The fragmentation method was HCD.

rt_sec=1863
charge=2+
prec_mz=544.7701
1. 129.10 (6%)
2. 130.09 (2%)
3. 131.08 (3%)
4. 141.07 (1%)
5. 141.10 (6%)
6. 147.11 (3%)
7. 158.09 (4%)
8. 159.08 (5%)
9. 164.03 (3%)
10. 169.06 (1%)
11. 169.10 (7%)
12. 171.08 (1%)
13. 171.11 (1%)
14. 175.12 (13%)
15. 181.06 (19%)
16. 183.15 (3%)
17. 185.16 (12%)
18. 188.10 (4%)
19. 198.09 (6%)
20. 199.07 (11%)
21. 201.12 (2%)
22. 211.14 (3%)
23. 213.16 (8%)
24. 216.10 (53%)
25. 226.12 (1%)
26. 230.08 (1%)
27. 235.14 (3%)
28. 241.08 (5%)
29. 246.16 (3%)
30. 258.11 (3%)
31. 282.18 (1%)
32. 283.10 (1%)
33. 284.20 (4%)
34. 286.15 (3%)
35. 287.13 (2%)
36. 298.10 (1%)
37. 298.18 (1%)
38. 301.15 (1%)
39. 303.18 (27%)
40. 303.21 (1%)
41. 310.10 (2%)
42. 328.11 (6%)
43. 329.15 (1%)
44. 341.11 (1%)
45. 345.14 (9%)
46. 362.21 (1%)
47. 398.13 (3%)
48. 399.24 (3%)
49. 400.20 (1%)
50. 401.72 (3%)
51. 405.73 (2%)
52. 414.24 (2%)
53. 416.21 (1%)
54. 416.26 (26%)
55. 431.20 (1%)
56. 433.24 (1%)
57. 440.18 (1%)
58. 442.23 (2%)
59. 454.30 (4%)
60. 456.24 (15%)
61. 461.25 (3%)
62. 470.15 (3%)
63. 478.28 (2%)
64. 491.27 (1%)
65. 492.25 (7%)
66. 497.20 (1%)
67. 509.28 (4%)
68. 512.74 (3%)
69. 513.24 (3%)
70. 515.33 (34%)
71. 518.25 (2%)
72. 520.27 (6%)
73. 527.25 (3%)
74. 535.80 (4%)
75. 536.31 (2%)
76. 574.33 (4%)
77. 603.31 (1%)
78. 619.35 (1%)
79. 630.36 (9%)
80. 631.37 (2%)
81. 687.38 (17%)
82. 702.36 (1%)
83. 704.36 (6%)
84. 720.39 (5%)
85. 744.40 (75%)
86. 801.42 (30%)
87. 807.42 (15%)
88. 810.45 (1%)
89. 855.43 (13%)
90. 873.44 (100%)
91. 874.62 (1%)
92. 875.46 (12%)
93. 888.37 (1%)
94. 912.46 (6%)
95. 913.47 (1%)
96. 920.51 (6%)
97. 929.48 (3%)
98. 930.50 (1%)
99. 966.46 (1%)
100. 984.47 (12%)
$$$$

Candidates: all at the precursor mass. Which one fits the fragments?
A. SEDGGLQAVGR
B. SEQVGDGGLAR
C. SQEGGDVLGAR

C
Counting the matched b and y ions gives 1 for A, 5 for B and 11 for C.

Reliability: confident, 99%
Fragment annotation:
ion	m/z
y1-NH3	158.09
internal-LG	171.11
y1	175.12
internal-VL-CO	185.16
a2	188.10
b2-H2O	198.09
b2-NH3	199.07
internal-VL	213.16
b2	216.10
internal-GGD	230.08
y2	246.16
internal-QE	258.11
y3-NH3	286.15
y3	303.18
b3-NH3	328.11
internal-GGDV	329.15
b3	345.14
y4-NH3	399.24
y4	416.26
y10-H2O++	492.25
y5	515.33
y6	630.36
y7	687.38
y8	744.40
y9-H2O	855.43
y9	873.44
y10-NH3	984.47